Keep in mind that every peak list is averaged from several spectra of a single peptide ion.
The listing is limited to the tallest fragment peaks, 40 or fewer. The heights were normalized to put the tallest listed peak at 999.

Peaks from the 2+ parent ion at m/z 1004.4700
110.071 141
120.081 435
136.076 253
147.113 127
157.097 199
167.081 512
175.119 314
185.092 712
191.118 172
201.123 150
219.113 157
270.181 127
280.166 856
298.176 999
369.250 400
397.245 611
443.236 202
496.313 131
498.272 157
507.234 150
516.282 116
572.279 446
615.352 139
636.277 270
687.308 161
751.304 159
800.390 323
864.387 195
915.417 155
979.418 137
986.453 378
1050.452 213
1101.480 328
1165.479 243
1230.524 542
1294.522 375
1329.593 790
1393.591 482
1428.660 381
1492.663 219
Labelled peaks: 175.119 -> y1 +R, 507.234 -> y4 +GM(+15.99)Q, 636.277 -> y5 +E, 751.304 -> y6 +D, 864.387 -> y7 +I, 979.418 -> y8 +D, 1050.452 -> y9 +A, 1165.479 -> y10 +D, 1294.522 -> y11 +E, 1393.591 -> y12 +V, 1492.663 -> y13 +V, 219.113 -> b2 +FA, 516.282 -> b5 +PSL, 615.352 -> b6 +V, 443.236 -> y4-64, 572.279 -> y5-64, 687.308 -> y6-64, 800.390 -> y7-64, 915.417 -> y8-64, 986.453 -> y9-64, 1101.480 -> y10-64, 1230.524 -> y11-64, 1329.593 -> y12-64, 1428.660 -> y13-64, 498.272 -> b5-18, 191.118 -> a2, 280.166 -> int(PSL-18), 298.176 -> int(PSL), 397.245 -> int(PSLV), 496.313 -> int(PSLVV), 120.081 -> immonium F
Matches:
1) FAPSLVVEDADIDEGM(+15.99)QR (prob. 99%)
Theoretical neutral mass: 2006.9255 Da; Backbone bonds with an ion: 12 of 17; Order not fixed by the main ion series: F1-A2, P3-L5, G15-Q17

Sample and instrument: Species of origin: Escherichia coli. The method of fragmentation was HCD.